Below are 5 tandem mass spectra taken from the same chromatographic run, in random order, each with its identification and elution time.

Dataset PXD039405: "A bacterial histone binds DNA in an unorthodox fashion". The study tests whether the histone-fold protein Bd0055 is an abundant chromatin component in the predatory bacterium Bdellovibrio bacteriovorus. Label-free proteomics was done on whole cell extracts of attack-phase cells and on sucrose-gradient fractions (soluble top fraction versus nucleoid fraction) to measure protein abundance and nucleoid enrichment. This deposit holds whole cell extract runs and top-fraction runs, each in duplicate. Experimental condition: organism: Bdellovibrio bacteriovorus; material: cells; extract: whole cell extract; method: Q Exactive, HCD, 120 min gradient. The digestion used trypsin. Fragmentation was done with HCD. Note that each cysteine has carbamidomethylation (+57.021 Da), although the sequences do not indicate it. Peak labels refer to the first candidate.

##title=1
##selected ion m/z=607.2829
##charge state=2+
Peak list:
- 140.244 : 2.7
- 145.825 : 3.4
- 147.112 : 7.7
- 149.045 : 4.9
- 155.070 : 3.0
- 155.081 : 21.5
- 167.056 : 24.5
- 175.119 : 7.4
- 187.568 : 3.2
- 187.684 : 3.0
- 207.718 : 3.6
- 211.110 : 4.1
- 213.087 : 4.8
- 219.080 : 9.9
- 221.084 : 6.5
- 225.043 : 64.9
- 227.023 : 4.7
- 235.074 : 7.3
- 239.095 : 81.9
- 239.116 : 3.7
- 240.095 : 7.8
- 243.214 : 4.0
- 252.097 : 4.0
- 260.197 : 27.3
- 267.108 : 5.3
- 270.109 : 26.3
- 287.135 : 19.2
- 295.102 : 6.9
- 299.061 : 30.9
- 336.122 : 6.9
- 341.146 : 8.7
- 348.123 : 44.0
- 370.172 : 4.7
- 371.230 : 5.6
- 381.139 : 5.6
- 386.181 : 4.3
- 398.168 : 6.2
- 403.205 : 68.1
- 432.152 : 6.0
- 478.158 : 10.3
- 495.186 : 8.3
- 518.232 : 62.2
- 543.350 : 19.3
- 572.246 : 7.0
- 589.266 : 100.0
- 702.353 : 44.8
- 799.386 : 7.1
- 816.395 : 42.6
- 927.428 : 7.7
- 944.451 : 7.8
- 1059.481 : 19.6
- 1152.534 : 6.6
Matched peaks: y1 (175.12) | y4 (403.21) | y5 (518.23) | y6 (589.27) | y7 (702.35) | y8 (816.40) | y9 (944.45) | y10 (1059.48) | b2 (155.08) | b3 (270.11) | b4 (398.17) | y4-NH3 (386.18) | y6-NH3 (572.25) | y9-NH3 (927.43) | b3-H2O (252.10) | b4-NH3 (381.14) | b5-NH3 (495.19) | a4 (370.17) | int(PD) (213.09) | int(PDQ) (341.15)
Shortlist:
  GPDQNLAN[+0.9840]GGNR (high, 99%)
RT (min): 39.9

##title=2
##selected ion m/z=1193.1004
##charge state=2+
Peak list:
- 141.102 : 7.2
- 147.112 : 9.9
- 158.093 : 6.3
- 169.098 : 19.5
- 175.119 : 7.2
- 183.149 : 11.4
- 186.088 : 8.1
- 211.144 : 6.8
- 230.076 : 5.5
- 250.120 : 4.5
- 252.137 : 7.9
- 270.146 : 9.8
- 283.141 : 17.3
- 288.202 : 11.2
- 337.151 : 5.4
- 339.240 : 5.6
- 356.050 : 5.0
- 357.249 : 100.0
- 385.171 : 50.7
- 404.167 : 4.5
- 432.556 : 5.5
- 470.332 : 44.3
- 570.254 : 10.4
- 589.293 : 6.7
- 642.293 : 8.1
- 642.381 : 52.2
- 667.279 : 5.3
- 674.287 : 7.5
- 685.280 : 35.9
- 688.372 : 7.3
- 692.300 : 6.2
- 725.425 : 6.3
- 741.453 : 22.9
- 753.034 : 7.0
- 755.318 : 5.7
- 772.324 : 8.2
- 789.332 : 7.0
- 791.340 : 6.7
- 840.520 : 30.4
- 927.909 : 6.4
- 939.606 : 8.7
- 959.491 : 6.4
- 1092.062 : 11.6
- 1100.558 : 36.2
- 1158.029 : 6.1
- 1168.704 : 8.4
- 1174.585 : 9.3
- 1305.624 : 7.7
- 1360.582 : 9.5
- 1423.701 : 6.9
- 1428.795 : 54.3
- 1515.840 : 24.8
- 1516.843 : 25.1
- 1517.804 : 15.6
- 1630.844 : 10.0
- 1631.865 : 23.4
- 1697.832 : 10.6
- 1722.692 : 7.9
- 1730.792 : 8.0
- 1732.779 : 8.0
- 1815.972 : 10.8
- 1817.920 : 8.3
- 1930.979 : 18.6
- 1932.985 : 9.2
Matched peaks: y1 (147.11) | y3 (357.25) | y4 (470.33) | y6 (642.38) | y7 (741.45) | y8 (840.52) | y11 (1168.70) | y13 (1428.80) | y14 (1515.84) | y15 (1630.84) | y18 (1815.97) | y19 (1930.98) | y22(2+) (1100.56) | b2 (186.09) | b3 (283.14) | b6 (570.25) | b9 (755.32) | y3-H2O (339.24) | y22-NH3(2+) (1092.06) | b4-NH3 (337.15) | b8-NH3 (667.28) | a2 (158.09) | int(AP-CO) (141.10) | int(AP) (169.10) | int(IP-CO) (183.15) | int(IP) (211.14) | int(N[+0.9840]GG) (230.08) | int(PAT) (270.15) | int(PATN[+0.9840]) (385.17) | int(PYTQV) (589.29) | y14 M+1 (1516.84)
Shortlist:
  NAPATN[+0.9840]GGADSPYTQVVVGDIPLK (high, 99%)
RT (min): 122.6

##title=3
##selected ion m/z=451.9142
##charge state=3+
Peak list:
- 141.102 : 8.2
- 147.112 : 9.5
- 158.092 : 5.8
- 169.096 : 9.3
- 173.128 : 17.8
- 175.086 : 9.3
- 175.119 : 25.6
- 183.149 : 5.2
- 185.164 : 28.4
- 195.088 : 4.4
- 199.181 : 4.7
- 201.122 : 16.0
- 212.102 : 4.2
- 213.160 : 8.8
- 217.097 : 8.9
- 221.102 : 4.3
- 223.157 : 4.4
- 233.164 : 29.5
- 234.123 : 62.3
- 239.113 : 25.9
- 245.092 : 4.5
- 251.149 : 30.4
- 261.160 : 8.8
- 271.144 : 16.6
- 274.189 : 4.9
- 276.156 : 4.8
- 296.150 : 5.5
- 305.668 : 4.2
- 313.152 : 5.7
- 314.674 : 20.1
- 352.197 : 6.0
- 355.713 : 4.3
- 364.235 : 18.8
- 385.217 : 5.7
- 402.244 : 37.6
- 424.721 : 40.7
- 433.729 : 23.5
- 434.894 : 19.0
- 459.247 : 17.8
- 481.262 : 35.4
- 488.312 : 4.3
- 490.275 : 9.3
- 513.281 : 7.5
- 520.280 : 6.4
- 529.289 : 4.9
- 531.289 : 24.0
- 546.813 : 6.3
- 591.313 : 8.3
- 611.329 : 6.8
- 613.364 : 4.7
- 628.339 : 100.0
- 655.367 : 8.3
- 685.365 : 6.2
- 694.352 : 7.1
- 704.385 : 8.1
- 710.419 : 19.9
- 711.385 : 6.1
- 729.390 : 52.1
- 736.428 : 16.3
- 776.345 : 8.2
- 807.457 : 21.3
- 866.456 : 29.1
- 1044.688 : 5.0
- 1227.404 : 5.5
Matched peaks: y1 (175.12) | y4 (402.24) | y5 (531.29) | y6 (628.34) | y6(2+) (314.67) | y7 (729.39) | y8 (866.46) | y8(2+) (433.73) | y9(2+) (490.28) | y10(2+) (546.81) | y1-NH3 (158.09) | y4-NH3 (385.22) | y5-H2O (513.28) | y6-H2O(2+) (305.67) | y7-H2O (711.39) | y8-H2O(2+) (424.72) | y9-H2O(2+) (481.26) | b2-NH3 (245.09) | a2 (234.12) | int(HT-H2O) (221.10) | int(LH-CO) (223.16) | int(FL-CO) (233.16) | int(HT) (239.11) | int(LH) (251.15) | int(FL) (261.16) | int(LHT) (352.20) | int(LLH) (364.24)
Shortlist:
  NFLLHTPEGGLR (high, 99%)
RT (min): 82.1

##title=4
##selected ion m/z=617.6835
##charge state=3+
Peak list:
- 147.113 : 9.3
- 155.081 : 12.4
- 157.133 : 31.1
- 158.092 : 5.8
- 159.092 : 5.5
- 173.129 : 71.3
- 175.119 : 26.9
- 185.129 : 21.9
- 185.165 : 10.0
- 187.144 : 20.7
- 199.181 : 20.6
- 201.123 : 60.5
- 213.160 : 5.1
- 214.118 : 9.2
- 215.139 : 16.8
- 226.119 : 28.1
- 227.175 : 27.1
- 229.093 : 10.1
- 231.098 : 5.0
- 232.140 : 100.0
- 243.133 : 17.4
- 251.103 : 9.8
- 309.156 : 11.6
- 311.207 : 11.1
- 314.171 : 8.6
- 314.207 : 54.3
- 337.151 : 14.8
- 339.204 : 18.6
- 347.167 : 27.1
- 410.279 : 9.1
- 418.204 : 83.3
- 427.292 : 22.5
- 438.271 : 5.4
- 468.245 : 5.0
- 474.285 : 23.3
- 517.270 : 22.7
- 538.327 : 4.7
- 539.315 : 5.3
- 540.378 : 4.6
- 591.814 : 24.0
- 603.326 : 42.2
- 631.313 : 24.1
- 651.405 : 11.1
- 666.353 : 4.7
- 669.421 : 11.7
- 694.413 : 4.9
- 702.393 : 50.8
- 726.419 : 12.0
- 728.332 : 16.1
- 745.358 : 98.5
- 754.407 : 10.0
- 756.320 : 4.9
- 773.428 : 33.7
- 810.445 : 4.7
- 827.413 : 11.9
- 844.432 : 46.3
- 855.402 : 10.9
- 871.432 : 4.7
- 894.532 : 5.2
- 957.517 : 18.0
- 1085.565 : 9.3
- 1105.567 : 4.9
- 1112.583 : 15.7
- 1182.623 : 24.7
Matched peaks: y1 (175.12) | y2 (232.14) | y3 (347.17) | y4 (418.20) | y5 (517.27) | y6 (631.31) | y7 (745.36) | y8 (844.43) | y9 (957.52) | y11 (1085.57) | y12 (1182.62) | y12(2+) (591.81) | b2 (201.12) | b3 (314.21) | b4 (427.29) | b5 (540.38) | b6 (669.42) | b9 (894.53) | y1-NH3 (158.09) | y7-NH3 (728.33) | b6-H2O (651.41) | a2 (173.13) | int(PG) (155.08) | int(AL-CO) (157.13) | int(AL) (185.13) | int(VL-CO) (185.17) | int(LI-CO) (199.18) | int(VL) (213.16) | int(VN) (214.12) | int(LE-CO) (215.14) | int(PGA) (226.12) | int(LI) (227.18) | int(NN) (229.09) | int(LE) (243.13) | int(PGAL) (339.20) | int(PGALV) (438.27)
Shortlist:
  TVLILEPGALVNNVAN[+0.9840]GR (high, 99%)
RT (min): 128.4

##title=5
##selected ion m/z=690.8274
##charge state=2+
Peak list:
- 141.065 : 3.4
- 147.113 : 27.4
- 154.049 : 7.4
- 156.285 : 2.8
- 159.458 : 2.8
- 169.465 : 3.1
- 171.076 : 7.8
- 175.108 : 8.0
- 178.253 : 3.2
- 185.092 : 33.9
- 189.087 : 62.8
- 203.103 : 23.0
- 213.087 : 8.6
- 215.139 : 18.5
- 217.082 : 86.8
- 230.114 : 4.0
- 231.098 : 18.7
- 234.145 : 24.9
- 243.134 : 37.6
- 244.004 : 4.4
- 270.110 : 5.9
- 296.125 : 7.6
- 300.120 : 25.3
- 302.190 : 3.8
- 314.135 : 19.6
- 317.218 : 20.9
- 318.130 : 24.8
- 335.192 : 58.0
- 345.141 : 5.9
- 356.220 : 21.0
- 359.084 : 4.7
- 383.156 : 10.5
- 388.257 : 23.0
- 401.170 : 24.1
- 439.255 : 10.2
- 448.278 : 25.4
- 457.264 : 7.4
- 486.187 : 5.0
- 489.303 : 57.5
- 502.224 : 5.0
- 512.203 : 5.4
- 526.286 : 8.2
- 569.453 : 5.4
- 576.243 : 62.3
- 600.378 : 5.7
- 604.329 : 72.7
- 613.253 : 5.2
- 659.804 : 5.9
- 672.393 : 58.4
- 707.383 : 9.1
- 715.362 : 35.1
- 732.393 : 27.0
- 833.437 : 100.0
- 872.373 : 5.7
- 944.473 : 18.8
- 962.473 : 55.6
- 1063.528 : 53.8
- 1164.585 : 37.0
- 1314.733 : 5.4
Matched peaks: y1 (147.11) | y3 (317.22) | y4 (388.26) | y5 (489.30) | y6 (604.33) | y7 (732.39) | y8 (833.44) | y9 (962.47) | y10 (1063.53) | y11 (1164.59) | b2 (217.08) | b3 (318.13) | y7-NH3 (715.36) | y9-H2O (944.47) | b3-H2O (300.12) | b4-H2O (401.17) | a2 (189.09) | int(TT-CO) (175.11) | int(TT-H2O) (185.09) | int(TT) (203.10) | int(ET-H2O) (213.09) | int(TQ) (230.11) | int(ET) (231.10) | int(TQN[+0.9840]) (345.14)
Shortlist:
  SETTETQN[+0.9840]TAGLK (high, 99%)
RT (min): 44.8